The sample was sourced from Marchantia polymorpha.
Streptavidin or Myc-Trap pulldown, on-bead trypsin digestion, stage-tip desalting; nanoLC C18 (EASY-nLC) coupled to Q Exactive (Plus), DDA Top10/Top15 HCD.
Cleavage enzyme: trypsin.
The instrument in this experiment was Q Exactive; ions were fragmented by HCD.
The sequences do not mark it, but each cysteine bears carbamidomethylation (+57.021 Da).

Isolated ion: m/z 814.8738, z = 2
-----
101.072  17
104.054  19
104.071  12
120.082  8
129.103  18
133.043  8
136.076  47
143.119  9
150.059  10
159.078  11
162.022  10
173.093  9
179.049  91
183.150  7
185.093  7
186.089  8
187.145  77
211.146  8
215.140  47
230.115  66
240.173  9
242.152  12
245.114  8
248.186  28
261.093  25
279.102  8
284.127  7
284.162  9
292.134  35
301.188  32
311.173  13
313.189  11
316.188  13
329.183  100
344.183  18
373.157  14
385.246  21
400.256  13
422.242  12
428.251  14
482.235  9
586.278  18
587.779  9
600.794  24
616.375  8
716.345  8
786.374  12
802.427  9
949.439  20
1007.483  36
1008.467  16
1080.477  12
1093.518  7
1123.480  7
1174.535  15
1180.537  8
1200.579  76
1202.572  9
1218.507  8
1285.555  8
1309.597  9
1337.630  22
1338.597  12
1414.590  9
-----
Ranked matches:
1. TIEYDPNRNAYIC - high, 99%
PTMs: only the fixed ones
Mass error: +1.8 ppm
Share of listed intensity explained: 35%
Bond coverage: 6 of 12
Protein: Large ribosomal subunit protein uL2c (rpl2, A0A2Z6DT90)
Residues: 80-92
Organism: Marchantia polymorpha
Termini: one end was not made by the enzyme
Peaks accounted for: 133.04 (immonium C(cam)), 136.08 (immonium Y), 179.05 (y(1)+), 187.15 (a(2)+), 215.14 (b(2)+), 292.13 (y(2)+), 316.19 (a(3)+), 344.18 (b(3)+), 587.78 (b(10)++), 716.35 (int. PNRNAY), 1007.48 (y(8)+), 1174.54 (b(10)+), 1285.56 (y(10)+), 1337.63 (b(11)+), 1414.59 (y(11)+)